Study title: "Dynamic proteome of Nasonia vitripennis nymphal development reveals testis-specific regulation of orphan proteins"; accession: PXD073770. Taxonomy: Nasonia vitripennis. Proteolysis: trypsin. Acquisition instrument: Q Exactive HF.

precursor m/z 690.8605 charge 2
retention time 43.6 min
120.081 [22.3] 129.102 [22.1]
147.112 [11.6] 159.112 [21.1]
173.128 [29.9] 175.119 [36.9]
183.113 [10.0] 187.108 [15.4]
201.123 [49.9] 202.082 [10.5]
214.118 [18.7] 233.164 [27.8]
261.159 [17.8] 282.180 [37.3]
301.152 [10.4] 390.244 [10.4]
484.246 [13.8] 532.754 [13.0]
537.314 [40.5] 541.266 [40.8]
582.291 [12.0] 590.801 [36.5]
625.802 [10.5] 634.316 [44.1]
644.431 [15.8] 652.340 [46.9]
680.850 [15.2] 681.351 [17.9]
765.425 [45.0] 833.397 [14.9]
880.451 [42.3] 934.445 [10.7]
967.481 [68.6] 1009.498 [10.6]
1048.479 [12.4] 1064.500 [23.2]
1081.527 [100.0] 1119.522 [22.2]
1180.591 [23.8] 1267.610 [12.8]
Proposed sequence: LSVNSDIDFSKR
Confidence in the match: secure
Molecular formula: C59H97N17O21 | Theoretical neutral mass: 1379.7045 Da | Precursor error: +1.4 ppm | Protein's organism: Nasonia vitripennis | Measured neutral mass: 1379.706 Da
Peaks accounted for: [(175.119, "y1+"), (390.244, "y3+"), (537.314, "y4+"), (652.340, "y5+"), (765.425, "y6+"), (880.451, "y7+"), (967.481, "y8+"), (484.246, "y8++"), (1081.527, "y9+"), (541.266, "y9++"), (1180.591, "y10+"), (590.801, "y10++"), (634.316, "y11++"), (201.123, "b2+"), (1064.500, "y9-NH3+"), (532.754, "y9-NH3++"), (582.291, "y10-NH3++"), (625.802, "y11-NH3++"), (183.113, "b2-H2O+"), (282.180, "b3-H2O+"), (173.128, "a2+"), (159.112, "internal SV-CO"), (187.108, "internal SV"), (202.082, "internal NS"), (214.118, "internal VN"), (301.152, "internal SVN"), (120.081, "immonium F")]